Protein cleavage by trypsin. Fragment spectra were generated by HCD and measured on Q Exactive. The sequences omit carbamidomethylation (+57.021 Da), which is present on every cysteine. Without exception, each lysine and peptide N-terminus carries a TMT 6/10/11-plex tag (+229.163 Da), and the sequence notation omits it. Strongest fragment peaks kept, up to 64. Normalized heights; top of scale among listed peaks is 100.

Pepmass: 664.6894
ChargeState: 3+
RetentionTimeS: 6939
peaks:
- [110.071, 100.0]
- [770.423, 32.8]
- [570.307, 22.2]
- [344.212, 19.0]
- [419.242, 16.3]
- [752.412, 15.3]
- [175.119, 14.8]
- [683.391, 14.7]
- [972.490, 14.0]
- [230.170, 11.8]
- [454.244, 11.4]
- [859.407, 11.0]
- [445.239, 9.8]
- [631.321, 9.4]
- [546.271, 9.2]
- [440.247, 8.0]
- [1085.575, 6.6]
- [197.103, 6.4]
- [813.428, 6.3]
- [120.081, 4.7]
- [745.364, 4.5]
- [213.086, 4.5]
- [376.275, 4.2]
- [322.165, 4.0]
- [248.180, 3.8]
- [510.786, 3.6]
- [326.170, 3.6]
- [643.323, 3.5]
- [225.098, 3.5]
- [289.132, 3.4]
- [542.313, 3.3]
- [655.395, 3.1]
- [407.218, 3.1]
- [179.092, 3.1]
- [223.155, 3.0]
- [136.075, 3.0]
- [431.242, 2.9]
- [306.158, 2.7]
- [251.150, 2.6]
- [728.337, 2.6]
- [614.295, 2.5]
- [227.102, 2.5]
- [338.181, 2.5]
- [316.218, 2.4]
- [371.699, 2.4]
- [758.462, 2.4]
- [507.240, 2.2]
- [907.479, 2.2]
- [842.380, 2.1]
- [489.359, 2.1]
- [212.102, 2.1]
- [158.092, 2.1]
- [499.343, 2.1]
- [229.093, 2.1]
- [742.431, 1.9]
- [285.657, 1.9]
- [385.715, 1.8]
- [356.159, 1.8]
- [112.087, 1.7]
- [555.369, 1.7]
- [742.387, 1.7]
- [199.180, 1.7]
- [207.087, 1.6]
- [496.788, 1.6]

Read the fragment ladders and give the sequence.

The 3+ precursor ion, m/z 664.6894, has neutral mass 1991.046 Da.

We read the y series from the C-terminus, starting from water plus a proton (19.018):
y1 175.119: +156.101 = R
y2 306.158: +131.039 = M
y3 419.242: +113.084 = L/I
y5 631.321: +212.079 = a gap that fits D + P (order open)
y6 745.364: +114.043 = N
y7 859.407: +114.043 = N
y8 972.490: +113.083 = L/I
y9 1085.575: +113.085 = L/I
Last y ion to whole peptide (MH+): 906.48 = a gap, left open

b ladder (N-terminus first), start = proton (1.007):
b1 344.212: +343.205 = N with the terminal +229.16
b3 570.307: +226.095 = a gap that fits E + P (order open)
b4 683.391: +113.084 = L/I
b5 770.423: +87.032 = S
b6 907.479: +137.056 = H

Reading, N- to C-terminus: N<gap 226.095>LSHLLNN<gap 212.079>LMR (unresolved stretches are given as masses). L = Leu or Ile.

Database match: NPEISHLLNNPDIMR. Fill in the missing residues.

Gap 226.095 -> PE (226.095)
Gap 212.079 -> PD (212.080)
Total: 1991.046 Da calculated, 1991.046 Da from the precursor.

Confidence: 99%
Annotation: 110.071 (immonium H) | 112.087 (immonium R-NH3) | 158.092 (y1-NH3) | 175.119 (y1) | 197.103 (internal-SH-CO) | 207.087 (internal-SH-H2O) | 212.102 (internal-NP) | 213.086 (internal-PD) | 223.155 (internal-HL-CO) | 225.098 (internal-SH) | 227.102 (internal-PE) | 229.093 (internal-NN) | 230.170 (whole tag) | 251.150 (internal-HL) | 289.132 (y2-NH3) | 306.158 (y2) | 316.218 (a1) | 326.170 (internal-PDI) | 338.181 (internal-ISH) | 344.212 (b1) | 419.242 (y3) | 445.239 (b6-H2O²⁺) | 454.244 (b6²⁺) | 510.786 (b7²⁺) | 542.313 (a3) | 570.307 (b3) | 614.295 (y5-NH3) | 631.321 (y5) | 655.395 (a4) | 683.391 (b4) | 728.337 (y6-NH3) | 742.431 (a5) | 745.364 (y6) | 752.412 (b5-H2O) | 770.423 (b5) | 842.380 (y7-NH3) | 859.407 (y7) | 907.479 (b6) | 972.490 (y8) | 1085.575 (y9)